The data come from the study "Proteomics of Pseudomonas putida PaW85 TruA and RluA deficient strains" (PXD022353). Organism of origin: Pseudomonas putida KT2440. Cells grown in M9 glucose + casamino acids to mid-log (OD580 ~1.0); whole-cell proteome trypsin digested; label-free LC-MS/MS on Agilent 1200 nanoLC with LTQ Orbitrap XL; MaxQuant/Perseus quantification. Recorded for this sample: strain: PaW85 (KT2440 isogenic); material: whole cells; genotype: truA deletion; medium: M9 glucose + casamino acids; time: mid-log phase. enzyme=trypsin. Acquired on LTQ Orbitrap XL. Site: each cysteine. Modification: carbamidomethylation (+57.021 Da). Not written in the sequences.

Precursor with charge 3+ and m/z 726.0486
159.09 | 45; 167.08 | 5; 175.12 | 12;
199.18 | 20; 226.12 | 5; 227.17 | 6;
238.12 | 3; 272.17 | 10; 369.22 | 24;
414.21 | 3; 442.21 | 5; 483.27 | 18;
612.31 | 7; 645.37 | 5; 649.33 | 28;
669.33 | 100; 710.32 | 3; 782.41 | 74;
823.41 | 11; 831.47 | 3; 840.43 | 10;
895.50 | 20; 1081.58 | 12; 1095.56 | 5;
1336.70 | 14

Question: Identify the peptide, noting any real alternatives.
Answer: NAQGWVALPSAWILGENPPR
Probability: 0.99

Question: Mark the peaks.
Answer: y1+ 175.12 | y2+ 272.17 | y3+ 369.22 | y4+ 483.27 | y5+ 612.31 | y6+ 669.33 | y7+ 782.41 | y8+ 895.50 | y9+ 1081.58 | y12+ 1336.70 | b8+ 840.43 | b11+ 1095.56 | b7-NH3+ 710.32 | b8-NH3+ 823.41 | int(IL-CO) 199.18 | int(IL) 227.17 | int(GWVA) 414.21 | int(PSAW) 442.21 | imm W 159.09

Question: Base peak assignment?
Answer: You are looking at y6+ at m/z 669.33, which corresponds to the last 6 residues (GENPPR), charge 1+.

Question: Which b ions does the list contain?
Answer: b8 and b11.

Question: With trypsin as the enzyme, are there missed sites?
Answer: No site was missed.